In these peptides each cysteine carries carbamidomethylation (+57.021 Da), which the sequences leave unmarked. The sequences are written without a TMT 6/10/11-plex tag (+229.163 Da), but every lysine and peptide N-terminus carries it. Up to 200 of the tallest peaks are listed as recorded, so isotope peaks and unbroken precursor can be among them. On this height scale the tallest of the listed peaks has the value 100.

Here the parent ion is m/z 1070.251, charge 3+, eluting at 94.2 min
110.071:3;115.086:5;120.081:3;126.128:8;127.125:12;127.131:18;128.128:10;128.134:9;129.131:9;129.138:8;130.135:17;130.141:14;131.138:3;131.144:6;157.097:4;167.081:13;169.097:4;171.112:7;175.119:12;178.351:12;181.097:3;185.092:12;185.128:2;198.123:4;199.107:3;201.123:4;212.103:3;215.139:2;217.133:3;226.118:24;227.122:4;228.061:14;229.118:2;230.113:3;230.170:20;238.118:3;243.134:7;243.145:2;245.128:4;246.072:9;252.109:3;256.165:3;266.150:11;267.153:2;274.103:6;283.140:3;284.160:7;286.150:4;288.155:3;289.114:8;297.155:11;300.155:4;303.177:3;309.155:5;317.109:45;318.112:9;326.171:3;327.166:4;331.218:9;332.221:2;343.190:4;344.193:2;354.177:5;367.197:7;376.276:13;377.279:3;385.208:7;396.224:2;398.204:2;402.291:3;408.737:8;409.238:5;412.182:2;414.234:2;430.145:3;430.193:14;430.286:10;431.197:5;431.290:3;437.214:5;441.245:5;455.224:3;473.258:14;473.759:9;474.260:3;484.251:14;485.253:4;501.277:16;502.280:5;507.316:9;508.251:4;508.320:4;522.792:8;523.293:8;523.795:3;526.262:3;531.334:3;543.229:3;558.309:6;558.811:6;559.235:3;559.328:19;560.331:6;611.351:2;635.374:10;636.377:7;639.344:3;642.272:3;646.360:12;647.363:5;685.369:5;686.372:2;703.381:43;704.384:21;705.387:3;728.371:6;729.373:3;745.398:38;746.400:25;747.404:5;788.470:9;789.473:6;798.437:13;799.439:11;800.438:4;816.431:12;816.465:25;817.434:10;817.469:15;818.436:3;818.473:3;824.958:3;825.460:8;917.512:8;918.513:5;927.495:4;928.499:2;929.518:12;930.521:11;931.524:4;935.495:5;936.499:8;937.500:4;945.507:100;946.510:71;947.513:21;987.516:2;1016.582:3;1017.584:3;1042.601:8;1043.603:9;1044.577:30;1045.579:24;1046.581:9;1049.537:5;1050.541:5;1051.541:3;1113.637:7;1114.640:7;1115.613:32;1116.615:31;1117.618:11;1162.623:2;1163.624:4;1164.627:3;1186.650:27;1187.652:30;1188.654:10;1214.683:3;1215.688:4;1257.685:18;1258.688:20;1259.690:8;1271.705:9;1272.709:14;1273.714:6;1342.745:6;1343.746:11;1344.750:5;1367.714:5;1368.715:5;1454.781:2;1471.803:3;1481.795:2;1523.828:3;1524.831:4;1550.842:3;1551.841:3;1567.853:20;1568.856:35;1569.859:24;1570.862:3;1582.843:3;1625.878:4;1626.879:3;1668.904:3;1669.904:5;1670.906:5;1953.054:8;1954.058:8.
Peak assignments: 175.119: y1+ +R | 303.177: y2+ +Q | 501.277: y4+ +PT | 745.398: y6+ +PF | 816.431: y7+ +A | 929.518: y8+ +L | 1042.601: y9+ +L | 1113.637: y10+ +A | 1214.683: y11+ +T | 1271.705: y12+ +G | 1342.745: y13+ +A | 1567.853: y15+ +PQ | 1668.904: y16+ +T | 331.218: b1+ +T | 430.286: b2+ +V | 559.328: b3+ +E | 646.360: b4+ +S | 703.381: b5+ +G | 816.465: b6+ +L | 945.507: b7+ +E | 1044.577: b8+ +V | 1115.613: b9+ +A | 1186.650: b10+ +A | 1257.685: b11+ +A | 286.150: y2-NH3+ | 484.251: y4-NH3+ | 728.371: y6-NH3+ | 1550.842: y15-NH3+ | 685.369: b5-H2O+ | 927.495: b7-H2O+ | 402.291: a2+ | 531.334: a3+ | 788.470: a6+ | 917.512: a7+ | 1016.582: a8+ | 157.097: int PS-CO | 167.081: int PS-H2O | 169.097: int AP | 171.112: int GL | 181.097: int TP-H2O | 185.092: int PS | 185.128: int AL | 198.123: int PQ-CO | 199.107: int TP | 201.123: int VT | 212.103: int TQ-H2O | 215.139: int LE-CO | 217.133: int PF-CO | 226.118: int PQ | 229.118: int VE | 230.113: int TQ | 243.134: int LE | 245.128: int PF | 266.150: int PSV-H2O | 274.103: int ESG | 284.160: int PSV | 288.155: int SVT | 297.155: int PQA | 300.155: int GLE | 309.155: int TPQ-H2O | 327.166: int TPQ | 354.177: int PQAG | 385.208: int PSVT | 398.204: int TPQA | 455.224: int PQAGT | 526.262: int PQAGTA | 120.081: imm F | 230.170: cleaved tag | 126.128: reporter ion | 127.125: reporter ion | 127.131: reporter ion | 128.128: reporter ion | 128.134: reporter ion | 129.131: reporter ion | 129.138: reporter ion | 130.135: reporter ion | 130.141: reporter ion | 131.138: reporter ion | 131.144: reporter ion | 227.122: int PQ isotope | 267.153: int PSV-H2O isotope | 332.221: b1+ isotope | 431.290: b2+ isotope | 485.253: y4-NH3+ isotope | 502.280: y4+ isotope | 560.331: b3+ isotope | 647.363: b4+ isotope | 686.372: b5-H2O+ isotope | 704.384: b5+ isotope | 705.387: b5+ 2nd isotope | 729.373: y6-NH3+ isotope | 746.400: y6+ isotope | 747.404: y6+ 2nd isotope | 789.473: a6+ isotope | 817.434: y7+ isotope | 817.469: b6+ isotope | 818.436: y7+ 2nd isotope | 818.473: b6+ 2nd isotope | 918.513: a7+ isotope | 928.499: b7-H2O+ isotope | 930.521: y8+ isotope | 931.524: y8+ 2nd isotope | 946.510: b7+ isotope | 947.513: b7+ 2nd isotope | 1017.584: a8+ isotope | 1043.603: y9+ isotope | 1045.579: b8+ isotope | 1046.581: b8+ 2nd isotope | 1114.640: y10+ isotope | 1116.615: b9+ isotope | 1117.618: b9+ 2nd isotope | 1187.652: b10+ isotope | 1188.654: b10+ 2nd isotope | 1215.688: y11+ isotope | 1258.688: b11+ isotope | 1259.690: b11+ 2nd isotope | 1272.709: y12+ isotope | 1273.714: y12+ 2nd isotope | 1551.841: y15-NH3+ isotope | 1568.856: y15+ isotope | 1569.859: y15+ 2nd isotope | 1570.862: y15+ 3rd isotope | 1669.904: y16+ isotope | 1670.906: y16+ 2nd isotope
ID: TVESGLEVAAAPSVTPQAGTALLAPFPTQR
ID confidence: near certain
Modifications: only the fixed ones | Chemical formula: C140[13C]4H235N36[15N]O45 | Theoretical neutral mass: 3207.7342 Da | Intensity explained: 75% | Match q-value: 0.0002 | Protein's organism: Homo sapiens | Observed mass: 3207.731 Da | Order not shown by the fragments: P12-V14, P16-Q17, P25-F26, P27-T28

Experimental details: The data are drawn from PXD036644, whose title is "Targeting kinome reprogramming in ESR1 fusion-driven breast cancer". Organisms in this study: Homo sapiens and Mus musculus. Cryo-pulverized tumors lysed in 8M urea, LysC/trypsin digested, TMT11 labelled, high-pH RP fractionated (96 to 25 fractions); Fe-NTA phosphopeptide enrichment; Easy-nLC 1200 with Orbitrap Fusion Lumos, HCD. Sample conditions: material: patient-derived xenograft tumor; clinical group: ER-positive breast cancer; fraction: 05. The protease here was trypsin. Method used for fragmentation: HCD.